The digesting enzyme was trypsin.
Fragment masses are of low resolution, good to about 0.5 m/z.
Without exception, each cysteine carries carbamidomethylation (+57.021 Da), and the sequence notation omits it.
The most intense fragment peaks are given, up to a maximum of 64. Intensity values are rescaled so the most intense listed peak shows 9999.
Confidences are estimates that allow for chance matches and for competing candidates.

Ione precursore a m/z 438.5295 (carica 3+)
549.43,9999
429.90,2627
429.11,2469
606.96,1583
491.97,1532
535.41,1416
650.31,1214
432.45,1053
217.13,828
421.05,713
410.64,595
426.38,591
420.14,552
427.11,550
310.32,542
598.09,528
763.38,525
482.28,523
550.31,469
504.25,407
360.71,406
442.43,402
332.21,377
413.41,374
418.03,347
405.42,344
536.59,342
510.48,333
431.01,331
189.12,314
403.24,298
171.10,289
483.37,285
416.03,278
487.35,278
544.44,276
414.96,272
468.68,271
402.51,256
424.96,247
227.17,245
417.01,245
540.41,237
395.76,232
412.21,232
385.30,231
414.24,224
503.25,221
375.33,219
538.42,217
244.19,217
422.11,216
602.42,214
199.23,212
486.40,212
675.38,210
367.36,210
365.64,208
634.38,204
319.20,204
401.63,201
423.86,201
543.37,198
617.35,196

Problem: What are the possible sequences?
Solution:
* TDDVYTHYSGR (0.99)

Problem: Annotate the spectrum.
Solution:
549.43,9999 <y9^2>
429.90,2627 <?>
429.11,2469 <?>
606.96,1583 <y10^2>
491.97,1532 <y8^2>
535.41,1416 <?>
650.31,1214 <?>
432.45,1053 <?>
217.13,828 <b2>
421.05,713 <?>
410.64,595 <?>
426.38,591 <?>
420.14,552 <?>
427.11,550 <?>
310.32,542 <?>
598.09,528 <?>
763.38,525 <?>
482.28,523 <y4>
550.31,469 <?>
504.25,407 <?>
360.71,406 <?>
442.43,402 <?>
332.21,377 <b3>
413.41,374 <?>
418.03,347 <?>
405.42,344 <?>
536.59,342 <?>
510.48,333 <?>
431.01,331 <?>
189.12,314 <a2>
403.24,298 <?>
171.10,289 <?>
483.37,285 <?>
416.03,278 <?>
487.35,278 <?>
544.44,276 <?>
414.96,272 <?>
468.68,271 <?>
402.51,256 <?>
424.96,247 <?>
227.17,245 <?>
417.01,245 <?>
540.41,237 <?>
395.76,232 <?>
412.21,232 <?>
385.30,231 <?>
414.24,224 <?>
503.25,221 <?>
375.33,219 <?>
538.42,217 <?>
244.19,217 <?>
422.11,216 <?>
602.42,214 <?>
199.23,212 <?>
486.40,212 <?>
675.38,210 <?>
367.36,210 <?>
365.64,208 <?>
634.38,204 <?>
319.20,204 <y3>
401.63,201 <?>
423.86,201 <?>
543.37,198 <?>
617.35,196 <?>

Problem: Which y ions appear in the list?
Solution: y3, y4, y8, y9 and y10.

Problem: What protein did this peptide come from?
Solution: Putative aminopeptidase NPEPL1 (CGI_10017704, K1PGD2), residues 320 to 330; it is shared, with other genes numbering 2.

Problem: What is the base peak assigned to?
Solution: That's y9^2 at m/z 549.43, in other words the last 9 residues (DVYTHYSGR), charge 2+.

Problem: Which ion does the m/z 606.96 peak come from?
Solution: The peak at m/z 606.96 belongs to y10^2, i.e. the last 10 residues (DDVYTHYSGR), charge 2+.